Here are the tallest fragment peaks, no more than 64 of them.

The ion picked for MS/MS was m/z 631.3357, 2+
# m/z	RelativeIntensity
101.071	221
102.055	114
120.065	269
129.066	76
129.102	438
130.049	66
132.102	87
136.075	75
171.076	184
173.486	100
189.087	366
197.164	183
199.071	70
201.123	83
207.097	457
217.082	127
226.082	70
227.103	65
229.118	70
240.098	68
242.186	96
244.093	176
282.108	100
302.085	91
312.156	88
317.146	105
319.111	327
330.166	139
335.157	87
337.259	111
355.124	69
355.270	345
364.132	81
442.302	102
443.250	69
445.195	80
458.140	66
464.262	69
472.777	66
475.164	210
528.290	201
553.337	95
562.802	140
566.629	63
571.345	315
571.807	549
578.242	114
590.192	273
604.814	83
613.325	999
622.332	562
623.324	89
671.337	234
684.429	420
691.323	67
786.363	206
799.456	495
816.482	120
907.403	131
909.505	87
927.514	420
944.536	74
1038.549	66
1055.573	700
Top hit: KLLSELDQQST, 0.99
Calculated monoisotopic mass: 1260.6561 Da
Mass error: +0.6 ppm
Intensity explained: 63%
Protein: Double-stranded RNA-binding protein Staufen homolog 1 (STAU1, O95793)
Location: 551-561
Precursor neutral mass: 1260.657 Da
Labelled peaks:
101.071 → imm Q
102.055 → y1-H2O
120.065 → y1
189.087 → y2-H2O
199.071 → int SE-H2O
201.123 → int LS
207.097 → y2
217.082 → int SE
229.118 → int LD
242.186 → b2
244.093 → int DQ
312.156 → int LSE-H2O
317.146 → y3-H2O
330.166 → int LSE
335.157 → y3
337.259 → b3-H2O
355.270 → b3
442.302 → b4
443.250 → int LLSE
445.195 → int SELD
464.262 → b8++
528.290 → b9++
553.337 → b5-H2O
562.802 → b10-H2O++
571.345 → b5
571.807 → b10++
578.242 → y5
622.332 → precursor-H2O++
684.429 → b6
691.323 → y6
799.456 → b7
907.403 → y8
909.505 → b8-H2O
927.514 → b8
1038.549 → b9-NH3
1055.573 → b9

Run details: Organism: Homo sapiens. Sample details: run type: fraction series; strain: SK-N-MC expressing HLA-A*02:01; material: cells; health: Ewing sarcoma; treatment: interferon gamma; dose: 100 IU/mL; time: 24 h; extract: HLA class I peptides (bb7.2 immunoprecipitation); fraction: 6. The peptides were not produced by a protease digestion step. Measured on Orbitrap Fusion (HCD).